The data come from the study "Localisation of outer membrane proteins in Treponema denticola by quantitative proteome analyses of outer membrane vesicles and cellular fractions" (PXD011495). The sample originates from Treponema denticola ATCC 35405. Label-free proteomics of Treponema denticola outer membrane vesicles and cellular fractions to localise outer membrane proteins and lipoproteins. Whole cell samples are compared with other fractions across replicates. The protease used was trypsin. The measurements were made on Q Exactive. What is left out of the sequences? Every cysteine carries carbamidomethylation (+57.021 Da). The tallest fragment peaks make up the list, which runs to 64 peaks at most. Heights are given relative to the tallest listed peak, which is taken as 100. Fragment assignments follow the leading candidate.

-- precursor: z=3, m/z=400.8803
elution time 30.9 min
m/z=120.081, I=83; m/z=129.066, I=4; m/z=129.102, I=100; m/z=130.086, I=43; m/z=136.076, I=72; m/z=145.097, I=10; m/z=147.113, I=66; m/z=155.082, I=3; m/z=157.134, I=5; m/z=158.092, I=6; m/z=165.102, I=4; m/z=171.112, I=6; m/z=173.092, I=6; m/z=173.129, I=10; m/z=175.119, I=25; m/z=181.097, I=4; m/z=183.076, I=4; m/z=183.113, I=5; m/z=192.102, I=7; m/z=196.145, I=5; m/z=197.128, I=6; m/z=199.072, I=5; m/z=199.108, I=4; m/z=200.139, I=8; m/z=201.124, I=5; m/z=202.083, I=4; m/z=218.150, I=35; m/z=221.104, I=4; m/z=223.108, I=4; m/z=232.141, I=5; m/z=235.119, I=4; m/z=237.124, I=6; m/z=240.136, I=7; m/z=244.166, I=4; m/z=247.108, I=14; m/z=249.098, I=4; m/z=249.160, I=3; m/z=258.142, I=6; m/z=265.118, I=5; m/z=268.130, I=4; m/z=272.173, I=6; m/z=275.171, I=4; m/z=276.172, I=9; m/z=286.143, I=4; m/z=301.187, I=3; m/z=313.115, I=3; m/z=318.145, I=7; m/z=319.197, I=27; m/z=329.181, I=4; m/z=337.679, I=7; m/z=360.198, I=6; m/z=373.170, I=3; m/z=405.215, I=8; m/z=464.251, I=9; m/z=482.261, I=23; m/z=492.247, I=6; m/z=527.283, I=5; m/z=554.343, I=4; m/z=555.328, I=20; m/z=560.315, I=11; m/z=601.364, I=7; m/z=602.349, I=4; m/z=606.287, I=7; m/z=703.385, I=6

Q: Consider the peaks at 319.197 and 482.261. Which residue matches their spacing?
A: The interval measures 163.064 and matches tyrosine (Y), residue mass 163.063.

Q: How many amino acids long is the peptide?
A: 10 residues in total.

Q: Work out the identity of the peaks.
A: {"Imm-F": 120.081, "y(1)-H2O": 129.102, "y(1)-NH3": 130.086, "Imm-Y": 136.076, "internal TA-CO": 145.097, "y(1)": 147.113, "internal TA-H2O": 155.082, "internal TA": 173.092, "y(2)-H2O": 200.139, "y(2)-NH3": 201.124, "internal SN": 202.083, "y(2)": 218.150, "internal YT-CO": 237.124, "internal YT-H2O": 247.108, "internal YT": 265.118, "b(2)": 276.172, "y(3)-H2O": 301.187, "y(3)": 319.197, "b(3)": 405.215, "y(4)-H2O": 464.251, "y(4)": 482.261, "b(4)": 492.247, "y(9)²⁺": 527.283, "b(5)": 606.287}

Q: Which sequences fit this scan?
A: FKESNIYTAK, 0.99

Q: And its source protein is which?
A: Uncharacterized protein (TDE_1944, Q73LC1), residues 95 to 104.

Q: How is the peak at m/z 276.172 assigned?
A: m/z 276.172: b(2), the first 2 residues (FK), charge 1+.

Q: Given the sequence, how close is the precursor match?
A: The mass error is +0.4 ppm, as the calculated m/z is 400.8802.